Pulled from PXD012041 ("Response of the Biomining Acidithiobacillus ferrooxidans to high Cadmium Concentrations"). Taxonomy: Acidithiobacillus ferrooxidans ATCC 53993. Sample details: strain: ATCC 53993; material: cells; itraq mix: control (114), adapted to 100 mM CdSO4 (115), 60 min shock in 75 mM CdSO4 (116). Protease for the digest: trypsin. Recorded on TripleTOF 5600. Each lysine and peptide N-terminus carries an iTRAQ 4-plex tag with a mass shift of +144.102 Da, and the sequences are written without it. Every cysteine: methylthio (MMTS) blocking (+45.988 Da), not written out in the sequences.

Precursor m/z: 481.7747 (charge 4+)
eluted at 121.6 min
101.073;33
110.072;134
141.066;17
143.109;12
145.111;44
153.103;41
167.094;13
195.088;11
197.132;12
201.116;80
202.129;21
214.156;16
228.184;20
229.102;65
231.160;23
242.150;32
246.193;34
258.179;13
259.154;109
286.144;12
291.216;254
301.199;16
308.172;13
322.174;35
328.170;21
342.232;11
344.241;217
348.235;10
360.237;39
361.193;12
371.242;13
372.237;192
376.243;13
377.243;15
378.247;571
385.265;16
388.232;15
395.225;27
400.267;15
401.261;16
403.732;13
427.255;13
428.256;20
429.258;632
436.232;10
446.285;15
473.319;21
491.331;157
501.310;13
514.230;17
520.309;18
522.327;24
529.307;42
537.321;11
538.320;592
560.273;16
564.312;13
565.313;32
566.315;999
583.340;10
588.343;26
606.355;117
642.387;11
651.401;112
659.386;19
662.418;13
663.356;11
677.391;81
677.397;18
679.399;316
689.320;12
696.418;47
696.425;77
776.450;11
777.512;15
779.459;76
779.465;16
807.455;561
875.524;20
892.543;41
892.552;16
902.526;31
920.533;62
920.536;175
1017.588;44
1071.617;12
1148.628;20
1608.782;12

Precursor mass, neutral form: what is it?
Result 1923.070 Da; calc: (m/z − 1.00728) × 4.

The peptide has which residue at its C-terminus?
K = lysine.

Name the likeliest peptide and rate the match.
1. GGIGHIQLPMVADLSK [very strong]

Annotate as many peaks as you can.
ion	m/z
b5	566.32
b4	429.26
a5	538.32
y2	378.25
b7	807.46
b6	679.40
y1	291.22
a3	344.24
b3	372.24
b8	920.54
y3	491.33
imm(H)	110.07
y4	606.36
a6	651.40
b2	259.15
a7	779.46
b9	1017.59
cleaved tag	145.11
a8	892.54
y2-18	360.24
internal IQ	242.15
b8-18	902.53
b7-18^2	395.23
y4-18	588.34
a2	231.16
internal PMV	328.17
y3-18	473.32
b1	202.13
b10	1148.63
y5-18	659.39
y5	677.40
internal PMVAD	514.23
internal IQ-28	214.16
a4	401.26
internal GH-28	167.09
internal IGH	308.17
y6	776.45
internal GH	195.09
internal GHIQ	436.23